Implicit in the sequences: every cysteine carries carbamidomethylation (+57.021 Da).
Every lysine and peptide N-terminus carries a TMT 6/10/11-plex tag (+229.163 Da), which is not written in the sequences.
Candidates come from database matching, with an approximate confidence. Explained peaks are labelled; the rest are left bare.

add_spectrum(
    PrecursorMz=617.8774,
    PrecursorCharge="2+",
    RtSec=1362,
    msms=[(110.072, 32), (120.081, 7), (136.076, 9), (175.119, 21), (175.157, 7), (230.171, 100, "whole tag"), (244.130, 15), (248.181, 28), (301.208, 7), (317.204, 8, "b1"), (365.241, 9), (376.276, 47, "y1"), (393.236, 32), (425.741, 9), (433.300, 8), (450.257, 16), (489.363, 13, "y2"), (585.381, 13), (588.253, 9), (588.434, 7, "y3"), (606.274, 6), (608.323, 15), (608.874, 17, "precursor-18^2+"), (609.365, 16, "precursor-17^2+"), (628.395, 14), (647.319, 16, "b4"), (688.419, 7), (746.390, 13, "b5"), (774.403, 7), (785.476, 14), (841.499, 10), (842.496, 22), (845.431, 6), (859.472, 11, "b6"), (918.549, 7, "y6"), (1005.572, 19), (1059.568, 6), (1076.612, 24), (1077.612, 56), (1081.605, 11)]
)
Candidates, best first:
  SSNEVLK (0.98)
Modified residues: only the fixed ones
Elemental formula: C48[13C]8H97N11[15N]2O17
Calculated mass: 1233.7334 Da
Precursor mass error: +5.5 ppm
Bond coverage: 4 of 6
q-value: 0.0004
Protein's organism: Rattus norvegicus
Precursor neutral mass: 1233.740 Da

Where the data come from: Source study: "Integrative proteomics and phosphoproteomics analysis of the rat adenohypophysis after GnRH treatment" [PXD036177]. The origin of the sample is Rattus norvegicus. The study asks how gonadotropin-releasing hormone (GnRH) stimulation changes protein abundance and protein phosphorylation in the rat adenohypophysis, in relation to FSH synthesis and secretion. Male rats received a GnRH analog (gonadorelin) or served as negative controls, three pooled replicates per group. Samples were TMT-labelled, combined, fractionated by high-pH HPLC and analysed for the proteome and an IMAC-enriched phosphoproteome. Sample details: material: adenohypophysis; multiplexed conditions: negative control and GnRH (gonadorelin) treated. The peptides result from digestion with trypsin. How were the spectra acquired? On Q Exactive HF, using HCD.